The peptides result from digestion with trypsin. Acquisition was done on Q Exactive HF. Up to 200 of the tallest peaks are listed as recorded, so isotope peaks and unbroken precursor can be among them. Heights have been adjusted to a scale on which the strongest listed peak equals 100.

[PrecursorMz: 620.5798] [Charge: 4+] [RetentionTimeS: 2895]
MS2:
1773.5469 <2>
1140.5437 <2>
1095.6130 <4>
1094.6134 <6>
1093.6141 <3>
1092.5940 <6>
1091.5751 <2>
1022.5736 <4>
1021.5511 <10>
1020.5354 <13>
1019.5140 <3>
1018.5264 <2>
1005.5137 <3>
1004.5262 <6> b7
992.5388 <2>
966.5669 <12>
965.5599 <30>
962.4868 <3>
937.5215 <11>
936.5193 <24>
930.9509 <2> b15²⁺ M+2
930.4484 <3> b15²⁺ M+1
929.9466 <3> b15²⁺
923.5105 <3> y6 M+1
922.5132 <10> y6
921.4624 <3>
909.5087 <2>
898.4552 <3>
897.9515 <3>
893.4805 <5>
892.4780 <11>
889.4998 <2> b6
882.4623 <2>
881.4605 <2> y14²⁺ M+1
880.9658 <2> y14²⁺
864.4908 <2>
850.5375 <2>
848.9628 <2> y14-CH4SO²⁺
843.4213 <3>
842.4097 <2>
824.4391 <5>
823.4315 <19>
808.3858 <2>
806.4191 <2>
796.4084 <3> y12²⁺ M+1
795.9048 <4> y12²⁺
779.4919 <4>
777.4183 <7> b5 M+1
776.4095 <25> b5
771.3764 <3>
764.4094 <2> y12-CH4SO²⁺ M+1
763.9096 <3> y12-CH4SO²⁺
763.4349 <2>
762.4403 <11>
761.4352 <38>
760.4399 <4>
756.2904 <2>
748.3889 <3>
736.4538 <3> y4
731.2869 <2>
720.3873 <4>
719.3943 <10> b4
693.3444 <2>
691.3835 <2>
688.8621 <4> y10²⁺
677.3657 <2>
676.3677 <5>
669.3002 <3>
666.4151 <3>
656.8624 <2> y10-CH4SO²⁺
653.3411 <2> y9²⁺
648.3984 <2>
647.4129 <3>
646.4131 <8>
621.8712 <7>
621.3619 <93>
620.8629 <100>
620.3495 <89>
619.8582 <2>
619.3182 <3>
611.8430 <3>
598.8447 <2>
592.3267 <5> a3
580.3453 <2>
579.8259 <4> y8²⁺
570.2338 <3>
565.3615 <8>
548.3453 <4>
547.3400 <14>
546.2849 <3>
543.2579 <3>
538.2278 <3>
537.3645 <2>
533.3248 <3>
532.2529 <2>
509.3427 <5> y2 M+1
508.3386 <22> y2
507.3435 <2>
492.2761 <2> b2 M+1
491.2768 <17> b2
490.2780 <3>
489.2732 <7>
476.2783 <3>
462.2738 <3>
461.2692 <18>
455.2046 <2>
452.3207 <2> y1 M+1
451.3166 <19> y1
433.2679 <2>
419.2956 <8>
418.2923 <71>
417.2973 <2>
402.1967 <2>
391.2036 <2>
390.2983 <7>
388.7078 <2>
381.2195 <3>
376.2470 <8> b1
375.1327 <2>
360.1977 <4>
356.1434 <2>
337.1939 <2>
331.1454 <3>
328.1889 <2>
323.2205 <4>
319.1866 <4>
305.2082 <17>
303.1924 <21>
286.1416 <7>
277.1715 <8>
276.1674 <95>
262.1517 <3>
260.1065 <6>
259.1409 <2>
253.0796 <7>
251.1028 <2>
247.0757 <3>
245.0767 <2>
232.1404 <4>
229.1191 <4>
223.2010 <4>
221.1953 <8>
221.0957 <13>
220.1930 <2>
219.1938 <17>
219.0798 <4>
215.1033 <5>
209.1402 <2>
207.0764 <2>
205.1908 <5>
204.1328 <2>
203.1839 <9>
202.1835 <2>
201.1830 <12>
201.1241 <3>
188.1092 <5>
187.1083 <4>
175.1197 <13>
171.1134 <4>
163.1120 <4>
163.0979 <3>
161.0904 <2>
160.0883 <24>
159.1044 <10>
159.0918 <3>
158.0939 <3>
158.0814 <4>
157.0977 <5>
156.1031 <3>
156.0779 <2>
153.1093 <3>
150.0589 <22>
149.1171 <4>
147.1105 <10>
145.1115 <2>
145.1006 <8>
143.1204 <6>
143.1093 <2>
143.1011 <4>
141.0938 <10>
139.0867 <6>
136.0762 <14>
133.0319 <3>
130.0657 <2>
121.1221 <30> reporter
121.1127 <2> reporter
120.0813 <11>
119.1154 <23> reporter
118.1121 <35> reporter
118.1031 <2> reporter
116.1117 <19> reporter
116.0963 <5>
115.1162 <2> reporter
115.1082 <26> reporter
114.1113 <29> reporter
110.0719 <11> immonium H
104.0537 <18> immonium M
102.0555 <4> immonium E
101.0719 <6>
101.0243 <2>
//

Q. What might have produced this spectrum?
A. (+304.21)-ADEVGIDVAM(+15.99)HVGEDLGK(+304.21)
Match probability: 98%

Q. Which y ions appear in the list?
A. y1, y2, y4, y6, y8, y9, y10, y12 and y14.

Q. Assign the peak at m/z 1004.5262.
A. Assignment for m/z 1004.5262: b7, i.e. the first 7 residues (ADEVGID), charge 1+.